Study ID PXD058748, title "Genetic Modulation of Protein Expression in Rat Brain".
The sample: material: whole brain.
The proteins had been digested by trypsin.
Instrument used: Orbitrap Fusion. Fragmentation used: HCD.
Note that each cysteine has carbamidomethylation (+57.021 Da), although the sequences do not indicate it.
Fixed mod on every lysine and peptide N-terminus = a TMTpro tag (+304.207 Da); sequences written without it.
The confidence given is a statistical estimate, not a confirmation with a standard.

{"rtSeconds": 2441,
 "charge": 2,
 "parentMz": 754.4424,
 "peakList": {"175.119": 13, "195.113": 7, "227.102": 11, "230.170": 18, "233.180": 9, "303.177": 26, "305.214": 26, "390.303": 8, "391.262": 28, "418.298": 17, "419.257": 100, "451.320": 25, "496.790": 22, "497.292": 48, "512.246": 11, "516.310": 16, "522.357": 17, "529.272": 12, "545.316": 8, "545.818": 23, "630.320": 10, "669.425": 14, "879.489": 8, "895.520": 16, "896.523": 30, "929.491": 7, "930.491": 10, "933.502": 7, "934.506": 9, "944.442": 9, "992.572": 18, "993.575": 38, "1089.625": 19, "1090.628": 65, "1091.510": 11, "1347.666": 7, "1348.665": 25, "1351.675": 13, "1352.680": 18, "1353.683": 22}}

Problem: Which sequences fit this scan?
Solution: NPPPEFAK
Est. probability: 99%

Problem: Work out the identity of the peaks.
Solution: 305.21 cleaved tag, 391.26 a1+, 419.26 b1+, 451.32 y1+, 496.79 y6++, 516.31 b2+, 522.36 y2+, 545.32 y7++, 669.43 y3+, 895.52 y5+, 992.57 y6+, 1089.63 y7+

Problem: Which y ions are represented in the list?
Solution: y1, y2, y3, y5, y6 and y7.

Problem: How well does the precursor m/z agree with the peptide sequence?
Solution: Error in ppm: +0.7 (calculated m/z 754.4419).